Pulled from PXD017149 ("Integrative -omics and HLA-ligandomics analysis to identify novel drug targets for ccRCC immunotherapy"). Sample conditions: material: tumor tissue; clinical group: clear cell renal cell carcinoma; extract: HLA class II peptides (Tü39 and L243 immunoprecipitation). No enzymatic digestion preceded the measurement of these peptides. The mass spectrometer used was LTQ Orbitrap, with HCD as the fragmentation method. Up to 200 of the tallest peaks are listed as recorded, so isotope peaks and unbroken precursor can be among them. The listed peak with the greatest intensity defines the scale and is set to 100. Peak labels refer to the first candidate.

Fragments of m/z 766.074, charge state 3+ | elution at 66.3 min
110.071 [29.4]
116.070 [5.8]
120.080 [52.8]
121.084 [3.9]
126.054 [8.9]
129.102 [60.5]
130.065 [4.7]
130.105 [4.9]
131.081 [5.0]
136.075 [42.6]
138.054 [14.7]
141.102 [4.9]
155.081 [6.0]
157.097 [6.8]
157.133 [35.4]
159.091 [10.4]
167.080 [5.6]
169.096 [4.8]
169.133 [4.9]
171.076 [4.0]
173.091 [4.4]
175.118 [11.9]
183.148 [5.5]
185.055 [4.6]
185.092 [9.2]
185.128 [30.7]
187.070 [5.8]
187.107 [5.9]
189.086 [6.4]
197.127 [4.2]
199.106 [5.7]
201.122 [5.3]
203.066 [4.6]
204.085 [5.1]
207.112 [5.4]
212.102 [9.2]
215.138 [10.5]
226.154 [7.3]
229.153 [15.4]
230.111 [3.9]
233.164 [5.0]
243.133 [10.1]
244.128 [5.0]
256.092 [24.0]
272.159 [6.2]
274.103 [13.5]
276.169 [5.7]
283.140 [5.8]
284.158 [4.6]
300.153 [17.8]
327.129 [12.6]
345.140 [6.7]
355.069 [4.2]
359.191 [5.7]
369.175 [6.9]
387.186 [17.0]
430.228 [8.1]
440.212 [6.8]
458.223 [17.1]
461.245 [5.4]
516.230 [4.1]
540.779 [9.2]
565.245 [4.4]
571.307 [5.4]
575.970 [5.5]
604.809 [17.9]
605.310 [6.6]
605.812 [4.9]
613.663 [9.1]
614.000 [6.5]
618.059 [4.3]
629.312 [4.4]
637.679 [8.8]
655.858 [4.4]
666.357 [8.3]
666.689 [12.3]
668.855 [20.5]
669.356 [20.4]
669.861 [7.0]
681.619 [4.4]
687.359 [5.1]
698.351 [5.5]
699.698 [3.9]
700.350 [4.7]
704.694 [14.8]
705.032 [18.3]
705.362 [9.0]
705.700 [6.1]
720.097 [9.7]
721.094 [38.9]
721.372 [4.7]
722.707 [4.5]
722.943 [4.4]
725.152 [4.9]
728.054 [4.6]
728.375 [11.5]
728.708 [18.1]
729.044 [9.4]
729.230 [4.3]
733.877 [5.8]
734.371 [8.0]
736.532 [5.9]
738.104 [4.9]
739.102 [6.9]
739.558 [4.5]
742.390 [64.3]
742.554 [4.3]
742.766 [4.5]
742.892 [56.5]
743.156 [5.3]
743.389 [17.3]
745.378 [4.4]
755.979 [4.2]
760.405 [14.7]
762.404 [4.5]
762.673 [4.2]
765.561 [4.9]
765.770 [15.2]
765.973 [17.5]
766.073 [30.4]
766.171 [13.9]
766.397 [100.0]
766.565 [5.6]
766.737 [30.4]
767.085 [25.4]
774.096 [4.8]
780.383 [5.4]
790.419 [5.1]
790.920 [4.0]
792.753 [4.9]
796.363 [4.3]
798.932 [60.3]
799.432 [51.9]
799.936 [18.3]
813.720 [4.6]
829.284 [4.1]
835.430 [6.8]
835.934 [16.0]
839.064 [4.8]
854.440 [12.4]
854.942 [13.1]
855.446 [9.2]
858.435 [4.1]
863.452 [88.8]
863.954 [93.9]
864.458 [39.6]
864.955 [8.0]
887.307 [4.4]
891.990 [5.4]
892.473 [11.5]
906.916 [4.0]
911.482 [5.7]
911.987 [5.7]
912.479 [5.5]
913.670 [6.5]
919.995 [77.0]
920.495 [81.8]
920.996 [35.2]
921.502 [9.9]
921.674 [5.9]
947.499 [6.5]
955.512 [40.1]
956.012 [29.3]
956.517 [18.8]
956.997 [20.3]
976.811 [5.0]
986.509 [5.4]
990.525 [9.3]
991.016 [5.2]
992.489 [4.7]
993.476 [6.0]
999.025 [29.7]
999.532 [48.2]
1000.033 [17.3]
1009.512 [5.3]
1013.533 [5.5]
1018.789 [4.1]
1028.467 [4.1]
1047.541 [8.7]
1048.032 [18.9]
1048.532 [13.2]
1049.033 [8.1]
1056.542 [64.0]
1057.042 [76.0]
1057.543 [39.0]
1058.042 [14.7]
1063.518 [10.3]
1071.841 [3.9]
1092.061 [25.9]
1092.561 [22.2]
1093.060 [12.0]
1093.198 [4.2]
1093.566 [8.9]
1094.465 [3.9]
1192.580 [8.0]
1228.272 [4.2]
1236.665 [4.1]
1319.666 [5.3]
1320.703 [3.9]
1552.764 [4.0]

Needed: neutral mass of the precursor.
Result 2295.200 Da; calc: (m/z − 1.00728) × 3.

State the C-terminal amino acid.
The residue is arginine (R).

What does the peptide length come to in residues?
21 amino acid residues.

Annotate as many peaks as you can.
y1 = 175.118, y4 = 461.245, y9 = 1009.512, y10^2 = 540.779, y11^2 = 604.809, y12^2 = 668.855, y13^2 = 742.390, y14^2 = 798.932, y15^2 = 863.452, y16^2 = 919.995, y17^2 = 955.512, y18^2 = 999.025, y18^3 = 666.357, y19^2 = 1056.542, y19^3 = 704.694, y20^2 = 1092.061, y20^3 = 728.375, b2 = 185.128, b3 = 300.153, b4 = 387.186, b5 = 458.223, b6 = 571.307, b7 = 700.350, y9-NH3 = 992.489, y10-NH3 = 1063.518, y12-NH3 = 1319.666, y13-NH3^2 = 733.877, y14-NH3^2 = 790.419, y15-H2O^2 = 854.440, y16-NH3^2 = 911.482, y19-H2O^2 = 1047.541, y19-NH3^2 = 1048.032, b4-H2O = 369.175, b5-H2O = 440.212, a2 = 157.133, a3 = 272.159, a4 = 359.191, a5 = 430.228, p^3 = 766.073, internal-DS-H2O = 185.055, internal-AD = 187.070, internal-DS = 203.066, internal-ASA-H2O = 212.102, internal-LE-CO = 215.138, internal-ASA = 230.111, internal-LE = 243.133, internal-ADS-H2O = 256.092, internal-ADS = 274.103, internal-FK = 276.169, internal-ADSA = 345.140, imm F = 120.080, imm F M+1 = 121.084, y11^2 M+1 = 605.310, y11^2 M+2 = 605.812, y18^3 M+1 = 666.689, y12^2 M+1 = 669.356, y12^2 M+2 = 669.861, y19^3 M+1 = 705.032, y19^3 M+2 = 705.362, y19^3 M+3 = 705.700, y20^3 M+1 = 728.708, y20^3 M+2 = 729.044, y13^2 M+1 = 742.892, y13^2 M+2 = 743.389, y14-NH3^2 M+1 = 790.920, y14^2 M+1 = 799.432, y14^2 M+2 = 799.936, y15-H2O^2 M+1 = 854.942, y15-H2O^2 M+2 = 855.446, y15^2 M+1 = 863.954, y15^2 M+2 = 864.458, y15^2 M+3 = 864.955, y16-NH3^2 M+1 = 911.987, y16^2 M+1 = 920.495, y16^2 M+2 = 920.996, y16^2 M+3 = 921.502, y17^2 M+1 = 956.012, y17^2 M+2 = 956.517, y18^2 M+1 = 999.532, y18^2 M+2 = 1000.033, y19-NH3^2 M+1 = 1048.532, y19-NH3^2 M+2 = 1049.033, y19^2 M+1 = 1057.042, y19^2 M+2 = 1057.543, y19^2 M+3 = 1058.042, y20^2 M+1 = 1092.561, y20^2 M+2 = 1093.060, y20^2 M+3 = 1093.566

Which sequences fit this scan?
1) LADSALEIFKQASAFSRASQR - very high